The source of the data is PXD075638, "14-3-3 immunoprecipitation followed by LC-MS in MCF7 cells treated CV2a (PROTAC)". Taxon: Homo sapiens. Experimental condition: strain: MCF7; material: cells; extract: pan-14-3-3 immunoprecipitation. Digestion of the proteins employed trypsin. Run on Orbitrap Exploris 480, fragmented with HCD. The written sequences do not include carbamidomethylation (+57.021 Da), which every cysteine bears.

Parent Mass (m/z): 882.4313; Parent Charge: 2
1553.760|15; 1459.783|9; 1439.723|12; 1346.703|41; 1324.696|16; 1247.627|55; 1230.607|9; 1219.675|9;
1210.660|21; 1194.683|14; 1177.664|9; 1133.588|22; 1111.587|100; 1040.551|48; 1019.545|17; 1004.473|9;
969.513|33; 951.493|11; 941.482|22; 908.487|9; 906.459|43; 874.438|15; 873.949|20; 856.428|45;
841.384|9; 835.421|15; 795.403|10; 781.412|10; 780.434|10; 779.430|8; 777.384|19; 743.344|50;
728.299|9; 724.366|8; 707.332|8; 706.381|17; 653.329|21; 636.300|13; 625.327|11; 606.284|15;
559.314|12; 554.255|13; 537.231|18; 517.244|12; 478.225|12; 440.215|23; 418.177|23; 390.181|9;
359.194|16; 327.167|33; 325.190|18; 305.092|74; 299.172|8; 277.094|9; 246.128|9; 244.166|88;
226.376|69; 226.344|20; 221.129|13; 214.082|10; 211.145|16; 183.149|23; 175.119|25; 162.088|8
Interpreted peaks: y2 (244.166) | a3 (277.094) | internal NLA (299.172) | b3 (305.092) | y3 (359.194) | a4 (390.181) | b4 (418.177) | b5 (517.244) | y5 (559.314) | y6 (706.381) | b7-NH3 (728.299) | y7 (835.421) | b8-NH3 (841.384) | y8 (906.459) | y9 (1019.545) | y10 (1133.588) | y11-NH3 (1230.607) | y11 (1247.627) | y12 (1346.703) | y13 (1459.783)
Peptide candidates: {"SGCIVNNLAEFTVDPK": 0.90}
PTMs: only the fixed ones | Molecular formula: C76H122N20O26S | Monoisotopic mass: 1762.8560 Da | Explained intensity: 35% | Bond coverage: 11 of 15 | Source protein: Filamin-B (FLNB, O75369) | Location: 658-673 | Protein's organism: Homo sapiens | Residues the ladder does not order: S1-C3, T12-V13, P15-K16